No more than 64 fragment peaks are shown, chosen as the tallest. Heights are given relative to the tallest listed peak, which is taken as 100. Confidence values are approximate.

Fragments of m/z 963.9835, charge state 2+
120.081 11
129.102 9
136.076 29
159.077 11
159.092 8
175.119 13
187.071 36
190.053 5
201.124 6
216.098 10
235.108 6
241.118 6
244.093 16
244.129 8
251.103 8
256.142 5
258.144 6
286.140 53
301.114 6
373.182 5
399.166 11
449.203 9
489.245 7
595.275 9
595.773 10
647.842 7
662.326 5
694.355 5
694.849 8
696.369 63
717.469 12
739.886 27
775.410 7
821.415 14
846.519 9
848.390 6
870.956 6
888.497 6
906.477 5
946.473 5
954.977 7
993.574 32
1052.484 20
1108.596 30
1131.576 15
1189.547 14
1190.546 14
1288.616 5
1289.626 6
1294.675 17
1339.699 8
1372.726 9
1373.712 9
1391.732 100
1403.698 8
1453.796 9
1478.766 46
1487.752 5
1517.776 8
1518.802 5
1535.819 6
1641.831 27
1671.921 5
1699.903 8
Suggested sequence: DAVYSPWEYESALKLR, very strong
Modified residues: none; Elemental formula: C89H131N21O27; Explained intensity: 59%; Neutral mass: 1925.952 Da
Fragment assignments:
120.081 11 none
129.102 9 none
136.076 29 imm Y
159.077 11 a2
159.092 8 imm W
175.119 13 y1
187.071 36 b2
190.053 5 none
201.124 6 none
216.098 10 none
235.108 6 none
241.118 6 none
244.093 16 none
244.129 8 none
251.103 8 internal YS
256.142 5 none
258.144 6 a3
286.140 53 b3
301.114 6 none
373.182 5 none
399.166 11 none
449.203 9 b4
489.245 7 none
595.275 9 none
595.773 10 none
647.842 7 y10++
662.326 5 none
694.355 5 none
694.849 8 none
696.369 63 y11++
717.469 12 none
739.886 27 y12++
775.410 7 none
821.415 14 y13++
846.519 9 none
848.390 6 none
870.956 6 y14++
888.497 6 none
906.477 5 y15++
946.473 5 none
954.977 7 precursor-H2O++
993.574 32 none
1052.484 20 none
1108.596 30 y9
1131.576 15 none
1189.547 14 none
1190.546 14 none
1288.616 5 none
1289.626 6 none
1294.675 17 y10
1339.699 8 none
1372.726 9 none
1373.712 9 y11-H2O
1391.732 100 y11
1403.698 8 none
1453.796 9 none
1478.766 46 y12
1487.752 5 none
1517.776 8 none
1518.802 5 none
1535.819 6 none
1641.831 27 y13
1671.921 5 none
1699.903 8 none

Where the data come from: Experimental condition: organism: Metallosphaera javensis and Candidatus Micrarchaeota ARM-1; material: whole cells; treatment: co-culture with symbiont ARM-1. Peptides were generated by digestion with trypsin. MS/MS on Orbitrap Exploris 480, fragmentation by HCD.